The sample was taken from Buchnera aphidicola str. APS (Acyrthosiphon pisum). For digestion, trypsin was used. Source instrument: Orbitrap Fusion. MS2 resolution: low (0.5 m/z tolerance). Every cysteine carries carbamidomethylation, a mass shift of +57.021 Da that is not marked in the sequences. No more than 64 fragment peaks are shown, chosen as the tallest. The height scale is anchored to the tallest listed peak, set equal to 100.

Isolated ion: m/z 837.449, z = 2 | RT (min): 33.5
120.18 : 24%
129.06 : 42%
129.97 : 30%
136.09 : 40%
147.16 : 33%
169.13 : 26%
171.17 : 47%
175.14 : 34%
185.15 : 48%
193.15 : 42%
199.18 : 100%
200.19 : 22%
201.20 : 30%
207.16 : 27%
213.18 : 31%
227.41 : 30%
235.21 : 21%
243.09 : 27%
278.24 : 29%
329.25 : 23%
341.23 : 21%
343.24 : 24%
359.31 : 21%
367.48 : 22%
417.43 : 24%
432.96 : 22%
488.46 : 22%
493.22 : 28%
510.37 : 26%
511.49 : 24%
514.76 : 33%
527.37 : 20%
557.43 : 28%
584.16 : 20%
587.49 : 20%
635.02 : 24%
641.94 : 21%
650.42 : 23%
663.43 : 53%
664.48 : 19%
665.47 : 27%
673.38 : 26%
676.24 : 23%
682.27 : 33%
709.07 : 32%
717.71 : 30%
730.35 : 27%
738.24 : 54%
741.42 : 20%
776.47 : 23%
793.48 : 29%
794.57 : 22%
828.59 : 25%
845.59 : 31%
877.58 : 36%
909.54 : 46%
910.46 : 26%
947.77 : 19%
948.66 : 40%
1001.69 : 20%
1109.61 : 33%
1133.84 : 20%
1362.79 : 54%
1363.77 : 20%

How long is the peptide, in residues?
The peptide has 17 residues.

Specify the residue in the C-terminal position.
K, lysine.

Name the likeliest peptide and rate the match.
VVIGGDGQATLGNTIMK [very high, 99%]

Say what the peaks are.
mz,ion
147.16,y1
278.24,y2
663.43,y6
776.47,y7
877.58,y8
948.66,y9
1362.79,y14
682.27,y14(2+)
199.18,b2
171.17,a2
341.23,a4
828.59,precursor-18(2+)
664.48,y6 isotope
1363.77,y14 isotope

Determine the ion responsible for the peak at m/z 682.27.
m/z 682.27 corresponds to y14(2+), i.e. the last 14 residues (GGDGQATLGNTIMK), charge 2+.

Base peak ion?
m/z 199.18 is assigned as b2, that is, the first 2 residues (VV), charge 1+.

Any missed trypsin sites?
None present.

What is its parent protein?
ATP-dependent protease subunit HslV (hslV, P57115), residues 13 to 29.